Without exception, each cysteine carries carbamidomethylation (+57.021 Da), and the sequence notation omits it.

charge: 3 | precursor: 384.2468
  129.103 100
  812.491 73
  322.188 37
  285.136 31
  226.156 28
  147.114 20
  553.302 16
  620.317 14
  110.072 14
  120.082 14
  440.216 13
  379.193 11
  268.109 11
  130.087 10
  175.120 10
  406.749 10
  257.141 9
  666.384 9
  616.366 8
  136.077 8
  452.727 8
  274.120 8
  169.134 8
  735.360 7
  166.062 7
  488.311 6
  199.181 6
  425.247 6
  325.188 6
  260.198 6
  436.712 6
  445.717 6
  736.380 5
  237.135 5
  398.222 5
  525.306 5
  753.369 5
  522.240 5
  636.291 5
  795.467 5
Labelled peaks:
  147.114 y1 +K
  260.198 y2 +I
  488.311 y4 +DL
  616.366 y5 +Q
  812.491 y7 +PV
  406.749 y7++
  129.103 y1-H2O
  130.087 y1-NH3
  795.467 y7-NH3
  325.188 int. PVQ
  440.216 int. PVQD
  553.302 int. PVQDL
  666.384 int. PVQDLI
Assignment: LPKPVQDLIK (prob. 0.99)
Mass error: +5.6 ppm; Share of listed intensity explained: 50%; Protein match: Poly [ADP-ribose] polymerase 1 (PARP1, P09874); Protein positions: 665-674; Neutral mass: 1149.719 Da; Stretches of unproven order: L1-K3, P4-V5, D7-L8

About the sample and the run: Biological source: Homo sapiens. Cleavage enzyme: trypsin. The measurements used Q Exactive as the mass spectrometer and HCD for fragmentation.